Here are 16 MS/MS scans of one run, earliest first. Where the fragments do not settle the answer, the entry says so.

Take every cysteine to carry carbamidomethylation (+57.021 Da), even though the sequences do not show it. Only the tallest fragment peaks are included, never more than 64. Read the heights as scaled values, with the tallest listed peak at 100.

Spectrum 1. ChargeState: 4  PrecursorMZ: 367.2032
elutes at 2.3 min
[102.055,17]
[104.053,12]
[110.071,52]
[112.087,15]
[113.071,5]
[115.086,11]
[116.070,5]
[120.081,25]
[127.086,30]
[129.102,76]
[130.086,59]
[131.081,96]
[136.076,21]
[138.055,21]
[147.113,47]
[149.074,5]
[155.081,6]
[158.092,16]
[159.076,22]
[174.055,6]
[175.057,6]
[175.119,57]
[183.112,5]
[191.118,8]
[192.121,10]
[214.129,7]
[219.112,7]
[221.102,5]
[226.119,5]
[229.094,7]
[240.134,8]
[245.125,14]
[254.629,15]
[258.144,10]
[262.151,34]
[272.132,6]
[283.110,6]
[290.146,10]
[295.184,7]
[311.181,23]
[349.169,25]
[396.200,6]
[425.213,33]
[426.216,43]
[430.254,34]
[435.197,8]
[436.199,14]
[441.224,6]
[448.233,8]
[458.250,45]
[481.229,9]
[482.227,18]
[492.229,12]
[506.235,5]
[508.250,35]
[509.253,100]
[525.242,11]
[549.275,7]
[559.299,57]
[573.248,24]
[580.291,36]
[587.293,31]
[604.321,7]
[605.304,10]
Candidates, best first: unidentified

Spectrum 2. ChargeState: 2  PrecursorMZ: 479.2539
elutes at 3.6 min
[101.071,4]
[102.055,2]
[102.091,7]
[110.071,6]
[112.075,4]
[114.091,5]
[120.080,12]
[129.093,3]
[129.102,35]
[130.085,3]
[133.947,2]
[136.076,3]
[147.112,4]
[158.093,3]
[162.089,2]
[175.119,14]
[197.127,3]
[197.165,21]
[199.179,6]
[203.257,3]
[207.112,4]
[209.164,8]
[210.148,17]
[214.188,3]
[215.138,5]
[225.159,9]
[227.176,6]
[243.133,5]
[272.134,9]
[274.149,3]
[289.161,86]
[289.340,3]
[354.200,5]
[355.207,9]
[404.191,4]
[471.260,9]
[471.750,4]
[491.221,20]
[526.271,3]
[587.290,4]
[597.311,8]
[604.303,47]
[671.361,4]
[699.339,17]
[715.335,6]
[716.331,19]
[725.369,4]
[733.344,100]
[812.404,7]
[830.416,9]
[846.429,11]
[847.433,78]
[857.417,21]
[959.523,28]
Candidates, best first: not identified

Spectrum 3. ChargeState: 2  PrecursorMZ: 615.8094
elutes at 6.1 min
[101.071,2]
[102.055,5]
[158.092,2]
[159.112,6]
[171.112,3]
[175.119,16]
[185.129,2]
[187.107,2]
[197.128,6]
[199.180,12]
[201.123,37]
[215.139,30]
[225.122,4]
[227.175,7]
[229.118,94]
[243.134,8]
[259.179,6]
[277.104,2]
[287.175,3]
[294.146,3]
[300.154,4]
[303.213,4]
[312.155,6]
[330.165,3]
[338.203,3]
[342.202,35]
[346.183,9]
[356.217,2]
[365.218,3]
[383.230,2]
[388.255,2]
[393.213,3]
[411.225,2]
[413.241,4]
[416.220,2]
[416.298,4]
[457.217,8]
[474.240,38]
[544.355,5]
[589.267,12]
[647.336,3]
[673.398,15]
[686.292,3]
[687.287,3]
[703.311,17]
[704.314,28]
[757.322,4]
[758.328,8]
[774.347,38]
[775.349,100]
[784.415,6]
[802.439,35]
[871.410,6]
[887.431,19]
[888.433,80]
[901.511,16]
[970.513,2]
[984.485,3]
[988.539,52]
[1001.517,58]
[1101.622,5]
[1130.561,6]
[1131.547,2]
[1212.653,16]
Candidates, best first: unidentified

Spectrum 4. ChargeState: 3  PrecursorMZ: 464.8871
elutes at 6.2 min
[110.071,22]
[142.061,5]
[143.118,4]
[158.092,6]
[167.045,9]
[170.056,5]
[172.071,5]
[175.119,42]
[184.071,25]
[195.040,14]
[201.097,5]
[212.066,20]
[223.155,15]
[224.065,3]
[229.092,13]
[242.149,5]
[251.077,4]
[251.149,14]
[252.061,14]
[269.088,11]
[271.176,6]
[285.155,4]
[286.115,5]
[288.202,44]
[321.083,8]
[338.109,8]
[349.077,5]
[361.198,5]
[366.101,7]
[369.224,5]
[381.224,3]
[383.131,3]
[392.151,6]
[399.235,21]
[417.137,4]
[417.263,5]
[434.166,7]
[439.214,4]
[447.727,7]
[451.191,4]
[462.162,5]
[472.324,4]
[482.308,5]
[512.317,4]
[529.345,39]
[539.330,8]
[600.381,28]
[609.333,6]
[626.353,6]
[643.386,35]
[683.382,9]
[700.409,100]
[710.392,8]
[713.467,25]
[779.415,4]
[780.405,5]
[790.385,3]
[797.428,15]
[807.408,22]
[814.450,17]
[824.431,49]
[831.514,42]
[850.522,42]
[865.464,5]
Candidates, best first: no reliable match

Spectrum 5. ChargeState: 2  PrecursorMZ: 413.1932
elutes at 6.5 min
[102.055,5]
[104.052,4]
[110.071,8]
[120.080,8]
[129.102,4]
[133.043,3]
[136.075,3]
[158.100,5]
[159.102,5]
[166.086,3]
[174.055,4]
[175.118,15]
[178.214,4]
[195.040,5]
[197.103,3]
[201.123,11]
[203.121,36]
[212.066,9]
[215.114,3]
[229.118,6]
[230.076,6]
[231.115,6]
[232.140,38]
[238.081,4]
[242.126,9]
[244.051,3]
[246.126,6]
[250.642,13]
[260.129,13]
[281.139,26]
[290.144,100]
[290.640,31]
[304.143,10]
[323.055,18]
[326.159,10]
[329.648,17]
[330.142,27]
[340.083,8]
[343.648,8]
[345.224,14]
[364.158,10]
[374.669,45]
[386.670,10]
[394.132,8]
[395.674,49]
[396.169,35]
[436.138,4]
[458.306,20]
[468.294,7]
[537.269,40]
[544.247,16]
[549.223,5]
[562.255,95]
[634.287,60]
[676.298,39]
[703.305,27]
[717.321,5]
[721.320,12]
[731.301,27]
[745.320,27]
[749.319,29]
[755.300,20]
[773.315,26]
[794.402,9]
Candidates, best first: unidentified

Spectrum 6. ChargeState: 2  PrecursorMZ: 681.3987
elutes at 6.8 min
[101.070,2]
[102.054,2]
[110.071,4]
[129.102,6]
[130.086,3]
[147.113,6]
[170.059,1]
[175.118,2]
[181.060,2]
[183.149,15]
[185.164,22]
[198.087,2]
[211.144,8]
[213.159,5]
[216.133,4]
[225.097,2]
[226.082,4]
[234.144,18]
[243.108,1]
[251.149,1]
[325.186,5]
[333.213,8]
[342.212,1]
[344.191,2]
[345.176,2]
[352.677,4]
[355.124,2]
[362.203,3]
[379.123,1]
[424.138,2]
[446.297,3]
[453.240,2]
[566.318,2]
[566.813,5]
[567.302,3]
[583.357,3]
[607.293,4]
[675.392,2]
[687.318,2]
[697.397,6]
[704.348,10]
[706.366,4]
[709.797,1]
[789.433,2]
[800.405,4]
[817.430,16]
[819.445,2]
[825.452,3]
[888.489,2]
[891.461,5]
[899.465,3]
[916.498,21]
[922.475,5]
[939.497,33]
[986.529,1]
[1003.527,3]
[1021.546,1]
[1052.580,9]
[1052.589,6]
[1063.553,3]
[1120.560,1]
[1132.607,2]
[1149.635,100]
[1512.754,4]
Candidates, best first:
* LVPLNQNHLVSK	0.99
Theoretical neutral mass: 1360.7827 Da
Peak labels:
mz,ion
147.113,y(1)
234.144,y(2)
333.213,y(3)
446.297,y(4)
583.357,y(5)
697.397,y(6)
825.452,y(7)
939.497,y(8)
1052.589,y(9)
1149.635,y(10)
213.159,b(2)
916.498,b(8)
129.102,y(1)-H2O
130.086,y(1)-NH3
216.133,y(2)-H2O
922.475,y(8)-NH3
1132.607,y(10)-NH3
566.318,y(10)-H2O²⁺
566.813,y(10)-NH3²⁺
899.465,b(8)-NH3
185.164,a(2)
183.149,int. PL-CO
211.144,int. PL
243.108,int. NQ
251.149,int. HL
325.186,int. PLN
704.348,int. PLNQNH
101.070,imm(Q)
110.071,imm(H)

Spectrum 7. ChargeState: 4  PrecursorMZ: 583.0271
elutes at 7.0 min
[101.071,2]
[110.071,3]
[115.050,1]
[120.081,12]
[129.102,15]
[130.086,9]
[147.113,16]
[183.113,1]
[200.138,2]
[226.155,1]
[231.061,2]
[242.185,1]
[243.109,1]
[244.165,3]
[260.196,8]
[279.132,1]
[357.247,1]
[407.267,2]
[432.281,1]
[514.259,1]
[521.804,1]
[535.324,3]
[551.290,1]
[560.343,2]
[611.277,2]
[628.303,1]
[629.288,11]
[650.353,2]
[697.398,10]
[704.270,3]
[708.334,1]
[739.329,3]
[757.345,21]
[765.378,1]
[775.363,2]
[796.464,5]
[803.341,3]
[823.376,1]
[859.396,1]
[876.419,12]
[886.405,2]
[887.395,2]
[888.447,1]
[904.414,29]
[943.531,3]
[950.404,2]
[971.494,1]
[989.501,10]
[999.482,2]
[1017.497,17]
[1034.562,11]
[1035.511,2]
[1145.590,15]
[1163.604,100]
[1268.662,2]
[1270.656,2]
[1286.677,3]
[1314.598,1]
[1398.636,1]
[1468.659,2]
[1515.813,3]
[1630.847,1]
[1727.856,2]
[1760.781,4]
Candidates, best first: no confident match

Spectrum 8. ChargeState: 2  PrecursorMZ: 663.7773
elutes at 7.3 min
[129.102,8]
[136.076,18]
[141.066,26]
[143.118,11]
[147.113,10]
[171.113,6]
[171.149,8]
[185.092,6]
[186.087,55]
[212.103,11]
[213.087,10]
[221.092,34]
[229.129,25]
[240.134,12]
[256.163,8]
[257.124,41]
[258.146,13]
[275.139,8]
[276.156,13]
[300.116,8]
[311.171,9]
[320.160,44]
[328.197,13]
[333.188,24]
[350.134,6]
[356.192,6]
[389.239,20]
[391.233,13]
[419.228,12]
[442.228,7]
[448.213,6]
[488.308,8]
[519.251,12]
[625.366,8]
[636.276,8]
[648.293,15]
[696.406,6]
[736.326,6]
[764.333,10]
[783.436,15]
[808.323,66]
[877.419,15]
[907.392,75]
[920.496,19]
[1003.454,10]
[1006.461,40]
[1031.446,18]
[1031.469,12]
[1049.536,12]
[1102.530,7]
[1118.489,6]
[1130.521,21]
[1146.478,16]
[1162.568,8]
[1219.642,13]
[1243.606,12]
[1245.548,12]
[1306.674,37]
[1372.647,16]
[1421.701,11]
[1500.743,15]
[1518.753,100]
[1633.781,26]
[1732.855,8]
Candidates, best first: unassigned

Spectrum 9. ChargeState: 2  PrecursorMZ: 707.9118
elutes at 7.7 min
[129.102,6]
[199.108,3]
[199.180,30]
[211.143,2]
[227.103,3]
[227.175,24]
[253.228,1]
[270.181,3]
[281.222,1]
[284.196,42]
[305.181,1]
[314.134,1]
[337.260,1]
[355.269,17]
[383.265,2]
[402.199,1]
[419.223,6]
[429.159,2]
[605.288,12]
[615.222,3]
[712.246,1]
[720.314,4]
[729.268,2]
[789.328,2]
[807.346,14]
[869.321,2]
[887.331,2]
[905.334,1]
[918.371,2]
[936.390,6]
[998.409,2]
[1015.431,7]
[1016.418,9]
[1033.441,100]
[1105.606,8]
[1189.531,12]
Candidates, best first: not identified

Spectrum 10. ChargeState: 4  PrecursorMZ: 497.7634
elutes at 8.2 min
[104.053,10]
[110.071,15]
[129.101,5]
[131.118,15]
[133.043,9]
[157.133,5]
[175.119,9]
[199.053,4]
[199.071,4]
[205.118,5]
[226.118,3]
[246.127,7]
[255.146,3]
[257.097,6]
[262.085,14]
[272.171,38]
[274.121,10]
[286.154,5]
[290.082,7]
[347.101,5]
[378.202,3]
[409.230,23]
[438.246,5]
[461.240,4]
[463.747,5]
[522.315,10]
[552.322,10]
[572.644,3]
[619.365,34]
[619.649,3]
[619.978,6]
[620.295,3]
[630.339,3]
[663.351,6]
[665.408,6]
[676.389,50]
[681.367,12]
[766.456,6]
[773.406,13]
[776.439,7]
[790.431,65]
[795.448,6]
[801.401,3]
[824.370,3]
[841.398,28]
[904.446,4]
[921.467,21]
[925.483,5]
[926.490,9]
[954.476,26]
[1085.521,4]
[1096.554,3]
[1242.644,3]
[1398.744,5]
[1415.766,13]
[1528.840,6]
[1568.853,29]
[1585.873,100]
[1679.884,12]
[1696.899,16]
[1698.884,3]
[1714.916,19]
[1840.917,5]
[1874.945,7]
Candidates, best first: unassigned

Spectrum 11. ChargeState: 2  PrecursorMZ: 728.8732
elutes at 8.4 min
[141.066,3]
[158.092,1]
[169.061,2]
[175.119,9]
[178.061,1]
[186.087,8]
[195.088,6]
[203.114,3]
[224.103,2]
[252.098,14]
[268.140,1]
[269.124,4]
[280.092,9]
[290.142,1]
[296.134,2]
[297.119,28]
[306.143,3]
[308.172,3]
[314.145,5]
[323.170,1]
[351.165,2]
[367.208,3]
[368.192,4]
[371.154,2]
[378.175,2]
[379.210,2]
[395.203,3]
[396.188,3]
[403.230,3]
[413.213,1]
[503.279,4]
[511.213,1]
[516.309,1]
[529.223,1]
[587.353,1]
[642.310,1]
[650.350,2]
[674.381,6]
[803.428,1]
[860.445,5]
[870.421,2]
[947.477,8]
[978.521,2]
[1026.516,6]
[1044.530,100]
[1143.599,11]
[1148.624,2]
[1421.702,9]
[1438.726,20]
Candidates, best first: no confident match

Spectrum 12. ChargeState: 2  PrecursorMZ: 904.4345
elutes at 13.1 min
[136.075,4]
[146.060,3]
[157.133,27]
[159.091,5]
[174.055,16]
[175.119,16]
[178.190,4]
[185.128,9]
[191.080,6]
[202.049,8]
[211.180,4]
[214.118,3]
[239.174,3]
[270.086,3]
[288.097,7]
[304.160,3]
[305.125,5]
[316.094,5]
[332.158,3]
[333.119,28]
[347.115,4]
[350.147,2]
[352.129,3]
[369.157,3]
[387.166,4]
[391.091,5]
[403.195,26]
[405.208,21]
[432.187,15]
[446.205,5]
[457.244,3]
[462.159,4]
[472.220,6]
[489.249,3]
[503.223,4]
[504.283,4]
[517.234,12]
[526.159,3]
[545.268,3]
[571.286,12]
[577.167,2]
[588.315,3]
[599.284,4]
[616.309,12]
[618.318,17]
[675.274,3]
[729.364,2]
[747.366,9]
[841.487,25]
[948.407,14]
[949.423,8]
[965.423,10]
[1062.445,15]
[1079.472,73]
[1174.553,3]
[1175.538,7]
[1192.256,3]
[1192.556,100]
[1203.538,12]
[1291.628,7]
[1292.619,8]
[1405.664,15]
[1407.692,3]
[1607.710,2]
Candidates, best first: no reliable match

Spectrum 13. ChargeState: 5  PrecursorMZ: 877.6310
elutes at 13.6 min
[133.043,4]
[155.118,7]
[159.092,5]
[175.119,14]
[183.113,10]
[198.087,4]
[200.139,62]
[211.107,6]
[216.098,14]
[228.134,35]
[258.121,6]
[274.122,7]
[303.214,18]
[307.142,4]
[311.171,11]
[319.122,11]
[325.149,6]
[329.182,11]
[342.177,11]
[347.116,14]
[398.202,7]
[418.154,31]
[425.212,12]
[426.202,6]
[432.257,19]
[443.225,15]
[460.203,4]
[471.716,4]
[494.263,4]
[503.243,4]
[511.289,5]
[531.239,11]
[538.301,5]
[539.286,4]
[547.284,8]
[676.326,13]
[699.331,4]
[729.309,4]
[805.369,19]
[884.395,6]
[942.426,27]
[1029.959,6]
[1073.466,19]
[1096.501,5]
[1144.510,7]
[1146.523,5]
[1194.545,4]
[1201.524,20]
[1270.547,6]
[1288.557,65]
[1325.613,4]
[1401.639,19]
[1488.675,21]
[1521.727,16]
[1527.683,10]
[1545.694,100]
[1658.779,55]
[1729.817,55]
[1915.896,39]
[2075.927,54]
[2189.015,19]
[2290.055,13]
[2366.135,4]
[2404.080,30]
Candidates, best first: unassigned

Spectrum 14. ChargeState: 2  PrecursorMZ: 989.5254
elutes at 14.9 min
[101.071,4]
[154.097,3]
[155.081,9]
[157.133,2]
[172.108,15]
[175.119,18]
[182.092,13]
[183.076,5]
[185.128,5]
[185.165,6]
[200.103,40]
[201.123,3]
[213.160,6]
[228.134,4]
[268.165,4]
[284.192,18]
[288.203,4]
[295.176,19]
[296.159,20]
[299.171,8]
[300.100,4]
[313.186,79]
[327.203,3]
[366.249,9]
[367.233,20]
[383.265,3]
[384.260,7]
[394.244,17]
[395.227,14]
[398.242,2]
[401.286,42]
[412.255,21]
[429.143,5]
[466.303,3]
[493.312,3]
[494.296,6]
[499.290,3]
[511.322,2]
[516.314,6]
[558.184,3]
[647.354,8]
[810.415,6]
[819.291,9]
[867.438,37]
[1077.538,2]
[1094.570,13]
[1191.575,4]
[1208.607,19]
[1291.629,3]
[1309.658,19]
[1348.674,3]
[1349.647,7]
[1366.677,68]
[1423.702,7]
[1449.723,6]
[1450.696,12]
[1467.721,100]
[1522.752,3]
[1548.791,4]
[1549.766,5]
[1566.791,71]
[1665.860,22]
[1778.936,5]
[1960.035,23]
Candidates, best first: no peptide assigned

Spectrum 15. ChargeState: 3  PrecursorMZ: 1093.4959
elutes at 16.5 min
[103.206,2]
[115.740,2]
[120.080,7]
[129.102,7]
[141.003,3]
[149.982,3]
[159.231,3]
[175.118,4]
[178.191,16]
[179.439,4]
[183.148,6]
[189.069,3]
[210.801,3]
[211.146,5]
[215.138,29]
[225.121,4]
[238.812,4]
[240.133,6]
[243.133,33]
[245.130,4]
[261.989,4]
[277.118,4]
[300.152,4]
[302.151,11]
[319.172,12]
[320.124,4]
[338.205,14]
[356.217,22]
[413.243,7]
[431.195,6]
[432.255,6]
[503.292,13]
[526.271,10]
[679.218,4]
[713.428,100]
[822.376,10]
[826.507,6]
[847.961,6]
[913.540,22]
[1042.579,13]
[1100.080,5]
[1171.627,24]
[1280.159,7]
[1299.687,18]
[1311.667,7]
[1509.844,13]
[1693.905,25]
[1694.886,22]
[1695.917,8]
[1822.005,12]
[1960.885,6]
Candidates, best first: none found

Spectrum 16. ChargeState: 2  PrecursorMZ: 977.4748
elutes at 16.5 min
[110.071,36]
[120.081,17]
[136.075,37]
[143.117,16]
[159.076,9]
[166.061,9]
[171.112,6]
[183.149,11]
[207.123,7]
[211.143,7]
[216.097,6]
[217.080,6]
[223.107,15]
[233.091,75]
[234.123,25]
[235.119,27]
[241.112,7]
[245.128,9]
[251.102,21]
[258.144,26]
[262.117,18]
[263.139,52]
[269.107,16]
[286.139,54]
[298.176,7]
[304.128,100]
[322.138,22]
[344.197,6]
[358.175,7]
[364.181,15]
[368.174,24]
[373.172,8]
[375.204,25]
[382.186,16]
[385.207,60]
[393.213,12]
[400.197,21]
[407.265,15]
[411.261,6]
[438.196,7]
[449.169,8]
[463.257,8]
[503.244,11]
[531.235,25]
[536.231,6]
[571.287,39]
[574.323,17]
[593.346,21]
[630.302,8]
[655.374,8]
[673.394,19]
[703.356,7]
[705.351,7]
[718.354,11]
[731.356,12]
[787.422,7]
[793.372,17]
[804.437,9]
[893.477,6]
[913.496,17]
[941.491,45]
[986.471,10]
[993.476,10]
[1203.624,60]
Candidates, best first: no reliable match

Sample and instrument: Digested with trypsin. Measured on Orbitrap Fusion Lumos.